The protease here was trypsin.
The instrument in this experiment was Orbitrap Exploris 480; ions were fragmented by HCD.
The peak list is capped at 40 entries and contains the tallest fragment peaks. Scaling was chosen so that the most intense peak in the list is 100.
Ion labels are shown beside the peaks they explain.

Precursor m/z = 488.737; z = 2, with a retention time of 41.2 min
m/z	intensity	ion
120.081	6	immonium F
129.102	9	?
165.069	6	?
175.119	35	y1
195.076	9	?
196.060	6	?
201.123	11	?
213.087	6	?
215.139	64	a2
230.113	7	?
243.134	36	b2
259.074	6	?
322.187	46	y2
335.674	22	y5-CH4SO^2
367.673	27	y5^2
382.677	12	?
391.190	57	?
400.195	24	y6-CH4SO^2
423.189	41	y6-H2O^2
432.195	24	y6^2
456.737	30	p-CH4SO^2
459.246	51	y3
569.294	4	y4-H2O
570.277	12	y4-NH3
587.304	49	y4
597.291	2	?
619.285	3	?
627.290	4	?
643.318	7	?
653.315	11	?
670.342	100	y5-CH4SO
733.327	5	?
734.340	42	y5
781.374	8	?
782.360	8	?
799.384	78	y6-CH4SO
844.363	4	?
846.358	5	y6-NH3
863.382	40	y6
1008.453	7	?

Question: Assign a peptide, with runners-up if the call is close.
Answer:
1. IEM[Oxidation]QHFR: 99%

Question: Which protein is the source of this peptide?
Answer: ATP-dependent DNA/RNA helicase DHX36 (DHX36, Q9H2U1), residues 198 to 204.

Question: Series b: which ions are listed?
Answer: b2.

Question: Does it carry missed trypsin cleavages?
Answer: Count: 0.